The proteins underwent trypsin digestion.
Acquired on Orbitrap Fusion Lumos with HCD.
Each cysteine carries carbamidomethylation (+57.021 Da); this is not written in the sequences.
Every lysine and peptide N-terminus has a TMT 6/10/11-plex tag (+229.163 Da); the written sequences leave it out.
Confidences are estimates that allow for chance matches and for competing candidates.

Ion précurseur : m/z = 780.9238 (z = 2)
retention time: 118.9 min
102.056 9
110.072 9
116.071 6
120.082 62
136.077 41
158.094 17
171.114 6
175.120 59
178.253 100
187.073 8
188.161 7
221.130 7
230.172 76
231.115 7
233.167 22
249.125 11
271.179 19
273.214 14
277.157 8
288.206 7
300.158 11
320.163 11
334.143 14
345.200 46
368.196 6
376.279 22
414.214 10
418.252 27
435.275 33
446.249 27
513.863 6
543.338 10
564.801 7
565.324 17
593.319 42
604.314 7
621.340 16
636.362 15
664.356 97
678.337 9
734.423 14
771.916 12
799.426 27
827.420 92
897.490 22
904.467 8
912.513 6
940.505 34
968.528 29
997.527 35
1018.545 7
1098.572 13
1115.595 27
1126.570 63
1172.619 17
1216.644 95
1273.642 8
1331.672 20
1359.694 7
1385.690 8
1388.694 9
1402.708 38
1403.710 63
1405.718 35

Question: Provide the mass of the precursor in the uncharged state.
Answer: 1559.833 Da, found by subtracting 1.00728 from the m/z and multiplying the difference by 2.

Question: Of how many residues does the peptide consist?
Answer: Residue count: 11.

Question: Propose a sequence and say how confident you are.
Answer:
1. DTFAYLGEFLR (confidence 99%)

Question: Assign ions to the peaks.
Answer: b4 at 664.356, y10 at 1216.644, b5 at 827.420, whole tag at 230.172, b8 at 1126.570, imm F at 120.082, y1 at 175.120, b1 at 345.200, b3 at 593.319, imm Y at 136.077, b7 at 997.527, b6 at 940.505, y3 at 435.275, y8 at 968.528, a2 at 418.252, a5 at 799.426, b2 at 446.249, y9 at 1115.595, y7 at 897.490, y2-NH3 at 271.179, y1-NH3 at 158.094, a3 at 565.324, y5 at 621.340, a4 at 636.362, internal GEF at 334.143, y6 at 734.423, y9-NH3 at 1098.572, parent-H2O++ at 771.916, internal LGE at 300.158, internal TFA at 320.163, internal TF at 249.125, imm E at 102.056, internal GE at 187.073, b9 at 1273.642, internal YL at 277.157, internal TF-CO at 221.130, y2 at 288.206, internal TF-H2O at 231.115, y5-NH3 at 604.314, internal LG at 171.114, a6 at 912.513

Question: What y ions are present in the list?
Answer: y1, y2, y3, y5, y6, y7, y8, y9 and y10.

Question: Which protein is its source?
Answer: Colicin V production protein (Dhaf_4939, B8G0J7), residues 218 to 228.

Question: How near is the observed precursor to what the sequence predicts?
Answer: theoretical_mz=780.9166; error=+9.2 ppm.